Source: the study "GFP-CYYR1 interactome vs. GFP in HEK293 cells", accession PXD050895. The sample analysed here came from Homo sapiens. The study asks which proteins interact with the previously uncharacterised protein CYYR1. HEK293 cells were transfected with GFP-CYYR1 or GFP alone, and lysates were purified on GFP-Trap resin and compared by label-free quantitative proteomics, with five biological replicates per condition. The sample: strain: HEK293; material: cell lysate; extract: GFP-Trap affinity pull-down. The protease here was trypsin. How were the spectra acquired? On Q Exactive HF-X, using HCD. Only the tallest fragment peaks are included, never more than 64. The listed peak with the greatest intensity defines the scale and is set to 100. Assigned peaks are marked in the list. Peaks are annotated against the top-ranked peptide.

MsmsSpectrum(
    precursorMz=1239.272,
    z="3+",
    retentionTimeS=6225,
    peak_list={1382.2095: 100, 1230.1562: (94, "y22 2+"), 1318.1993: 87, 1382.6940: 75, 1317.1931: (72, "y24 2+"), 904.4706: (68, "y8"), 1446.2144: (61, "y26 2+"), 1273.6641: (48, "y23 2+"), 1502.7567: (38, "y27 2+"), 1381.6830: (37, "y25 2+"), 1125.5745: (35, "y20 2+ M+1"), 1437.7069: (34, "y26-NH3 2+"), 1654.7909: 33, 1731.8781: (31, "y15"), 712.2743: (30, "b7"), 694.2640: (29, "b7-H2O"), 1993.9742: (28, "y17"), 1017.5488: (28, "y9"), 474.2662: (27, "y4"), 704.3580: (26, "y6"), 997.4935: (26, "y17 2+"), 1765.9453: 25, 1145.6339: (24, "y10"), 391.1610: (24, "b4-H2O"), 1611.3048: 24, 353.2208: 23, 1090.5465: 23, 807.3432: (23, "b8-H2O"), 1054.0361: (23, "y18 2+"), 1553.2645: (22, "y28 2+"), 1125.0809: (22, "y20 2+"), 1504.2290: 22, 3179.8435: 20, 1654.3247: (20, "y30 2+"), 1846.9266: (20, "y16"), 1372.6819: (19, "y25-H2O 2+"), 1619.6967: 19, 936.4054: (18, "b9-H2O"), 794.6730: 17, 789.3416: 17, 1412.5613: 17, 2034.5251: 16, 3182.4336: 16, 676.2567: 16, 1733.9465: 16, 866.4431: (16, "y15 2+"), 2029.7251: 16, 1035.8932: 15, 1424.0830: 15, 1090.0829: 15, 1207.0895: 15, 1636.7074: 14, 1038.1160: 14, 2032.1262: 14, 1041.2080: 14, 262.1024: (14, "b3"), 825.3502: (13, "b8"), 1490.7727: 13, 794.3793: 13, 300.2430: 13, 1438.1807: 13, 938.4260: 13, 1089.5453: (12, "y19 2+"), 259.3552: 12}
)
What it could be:
1) SSSFSDTLEESSPIAAIFDTENLEKISITEGIER (confidence 0.99)
Mods: none
Theoretical neutral mass: 3714.8000 Da
Matched intensity: 56%
Bond coverage: 20 of 33
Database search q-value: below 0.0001
Protein match: Desmoplakin (DSP, P15924)
Protein positions: 2606-2639
Measured neutral mass: 3714.794 Da